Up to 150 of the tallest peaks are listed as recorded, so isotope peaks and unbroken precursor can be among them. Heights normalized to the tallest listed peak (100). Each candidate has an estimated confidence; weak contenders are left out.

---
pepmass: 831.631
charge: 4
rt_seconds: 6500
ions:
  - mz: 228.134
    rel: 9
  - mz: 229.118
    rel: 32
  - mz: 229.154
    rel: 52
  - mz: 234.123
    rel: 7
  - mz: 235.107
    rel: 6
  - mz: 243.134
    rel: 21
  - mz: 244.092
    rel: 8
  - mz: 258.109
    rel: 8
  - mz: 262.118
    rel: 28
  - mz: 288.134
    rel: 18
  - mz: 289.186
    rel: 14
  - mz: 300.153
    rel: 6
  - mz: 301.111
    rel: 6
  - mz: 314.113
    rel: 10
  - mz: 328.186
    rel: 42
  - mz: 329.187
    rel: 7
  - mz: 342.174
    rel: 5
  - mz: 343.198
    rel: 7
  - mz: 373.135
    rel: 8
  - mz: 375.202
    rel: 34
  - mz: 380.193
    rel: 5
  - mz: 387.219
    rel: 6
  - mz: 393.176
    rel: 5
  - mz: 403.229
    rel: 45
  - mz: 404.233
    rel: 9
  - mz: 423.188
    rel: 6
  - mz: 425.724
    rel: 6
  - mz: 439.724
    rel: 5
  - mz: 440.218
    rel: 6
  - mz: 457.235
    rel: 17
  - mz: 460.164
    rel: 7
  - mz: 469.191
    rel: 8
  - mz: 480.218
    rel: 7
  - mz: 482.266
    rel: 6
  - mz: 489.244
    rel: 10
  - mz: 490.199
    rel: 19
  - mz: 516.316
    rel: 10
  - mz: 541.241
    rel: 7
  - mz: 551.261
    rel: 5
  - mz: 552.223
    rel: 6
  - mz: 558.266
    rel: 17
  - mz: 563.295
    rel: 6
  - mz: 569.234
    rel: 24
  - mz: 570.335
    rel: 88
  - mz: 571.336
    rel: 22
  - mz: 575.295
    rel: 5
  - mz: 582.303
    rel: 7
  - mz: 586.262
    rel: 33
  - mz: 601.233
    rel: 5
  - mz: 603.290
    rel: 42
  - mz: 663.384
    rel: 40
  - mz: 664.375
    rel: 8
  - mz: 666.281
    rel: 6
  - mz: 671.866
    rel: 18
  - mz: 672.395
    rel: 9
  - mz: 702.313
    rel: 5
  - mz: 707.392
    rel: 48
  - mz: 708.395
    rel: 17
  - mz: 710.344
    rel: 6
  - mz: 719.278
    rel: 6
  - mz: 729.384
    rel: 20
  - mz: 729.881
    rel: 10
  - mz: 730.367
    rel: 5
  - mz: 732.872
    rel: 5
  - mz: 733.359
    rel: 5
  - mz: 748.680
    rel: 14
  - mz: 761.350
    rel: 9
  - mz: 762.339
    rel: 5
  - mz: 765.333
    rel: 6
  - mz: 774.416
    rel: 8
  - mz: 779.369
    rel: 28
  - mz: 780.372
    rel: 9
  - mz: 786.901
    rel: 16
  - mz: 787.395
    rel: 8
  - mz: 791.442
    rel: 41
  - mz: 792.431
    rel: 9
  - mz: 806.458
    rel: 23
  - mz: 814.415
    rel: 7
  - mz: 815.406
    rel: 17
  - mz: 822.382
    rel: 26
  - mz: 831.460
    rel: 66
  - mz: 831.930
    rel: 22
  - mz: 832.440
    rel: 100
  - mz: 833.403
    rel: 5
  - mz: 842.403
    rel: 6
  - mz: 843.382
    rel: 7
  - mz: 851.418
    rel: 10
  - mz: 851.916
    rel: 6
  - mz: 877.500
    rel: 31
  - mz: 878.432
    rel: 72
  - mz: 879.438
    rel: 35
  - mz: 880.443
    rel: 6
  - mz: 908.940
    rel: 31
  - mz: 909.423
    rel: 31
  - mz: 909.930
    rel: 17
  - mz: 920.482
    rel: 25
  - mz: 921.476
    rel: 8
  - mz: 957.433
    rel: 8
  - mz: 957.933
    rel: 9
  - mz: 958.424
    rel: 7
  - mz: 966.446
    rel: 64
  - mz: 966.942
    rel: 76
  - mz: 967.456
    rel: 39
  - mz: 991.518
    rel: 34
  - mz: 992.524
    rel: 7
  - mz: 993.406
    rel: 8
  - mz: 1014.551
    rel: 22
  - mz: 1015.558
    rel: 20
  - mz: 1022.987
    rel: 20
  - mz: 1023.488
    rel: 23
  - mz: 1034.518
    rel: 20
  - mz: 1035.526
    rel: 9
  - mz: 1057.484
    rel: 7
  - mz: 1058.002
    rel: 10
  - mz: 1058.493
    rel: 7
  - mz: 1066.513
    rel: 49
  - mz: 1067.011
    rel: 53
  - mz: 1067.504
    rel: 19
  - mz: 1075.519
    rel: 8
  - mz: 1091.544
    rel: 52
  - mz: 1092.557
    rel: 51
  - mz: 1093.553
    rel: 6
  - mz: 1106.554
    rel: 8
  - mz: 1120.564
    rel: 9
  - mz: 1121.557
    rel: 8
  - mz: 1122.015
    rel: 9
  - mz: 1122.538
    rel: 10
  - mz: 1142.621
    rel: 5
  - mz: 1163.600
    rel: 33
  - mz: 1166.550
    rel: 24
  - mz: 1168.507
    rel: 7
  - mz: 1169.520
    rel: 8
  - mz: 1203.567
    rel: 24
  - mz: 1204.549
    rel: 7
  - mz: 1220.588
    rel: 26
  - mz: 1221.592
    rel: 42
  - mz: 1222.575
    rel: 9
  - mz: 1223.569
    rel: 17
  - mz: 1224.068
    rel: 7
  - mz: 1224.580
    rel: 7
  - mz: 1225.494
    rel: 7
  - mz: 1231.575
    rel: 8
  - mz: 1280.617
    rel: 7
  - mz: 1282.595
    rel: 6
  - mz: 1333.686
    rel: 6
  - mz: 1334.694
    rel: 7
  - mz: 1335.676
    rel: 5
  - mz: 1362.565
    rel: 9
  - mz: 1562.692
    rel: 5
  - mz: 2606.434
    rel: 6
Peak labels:
| m/z | ion |
|---|---|
| 570.335 | y5 |
| 966.942 | y17²⁺ iso1 |
| 966.446 | y17²⁺ |
| 1067.011 | y19²⁺ iso1 |
| 1066.513 | y19²⁺ |
| 707.392 | y6 |
| 877.500 | y8 |
| 908.940 | y16²⁺ |
| 1023.488 | y18²⁺ iso1 |
| 806.458 | y7 |
| 571.336 | y5 iso1 |
| 1014.551 | y9 |
| 1015.558 | y9 iso1 |
| 729.384 | y13²⁺ |
| 1022.987 | y18²⁺ |
| 490.199 | b5-H2O |
| 1067.504 | y19²⁺ iso2 |
| 671.866 | y12²⁺ |
| 288.134 | b3-H2O |
| 1223.569 | y22²⁺ |
| 708.395 | y6 iso1 |
| 786.901 | y14²⁺ |
| 729.881 | y13²⁺ iso1 |
| 1058.002 | y19-NH3²⁺ |
| 851.418 | y15²⁺ |
| 957.933 | y17-H2O²⁺ iso1 |
| 1122.015 | y20-NH3²⁺ |
| 993.406 | b9 |
| 957.433 | y17-H2O²⁺ |
| 373.135 | int DQE |
| 1057.484 | y19-H2O²⁺ |
| 460.164 | int SDQE |
| 1224.580 | y22²⁺ iso2 |
| 1224.068 | y22²⁺ iso1 |
| 300.153 | int LDA |
| 842.403 | y15-H2O²⁺ |
| 563.295 | y10-NH3²⁺ |
| 851.916 | y15²⁺ iso1 |
| 1142.621 | y10 |
| 393.176 | b4 |
Peptide: GTFSDQELDAQSLDDEDDSLQHAVHPALNR (confident, 99%)
Modifications: none; Chemical formula: C138H211N41O55; Explained intensity: 32%; Cleavages seen: 17 of 29; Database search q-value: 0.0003; Species: Mus musculus; Order not shown by the fragments: G1-S4, D5-L8, A10-Q11, S19-L20, P26-R30

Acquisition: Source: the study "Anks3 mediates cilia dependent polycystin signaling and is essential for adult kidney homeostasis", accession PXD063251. The sample is from Mus musculus. Conditions of this sample: strain: Pkd1 flox/flox; Pax8rtTA; TetOCre; material: primary kidney cell culture; extract: anti-Anks3 immunoprecipitate, 75 kDa gel band. Protease for the digest: trypsin. Data acquired on Q Exactive Plus.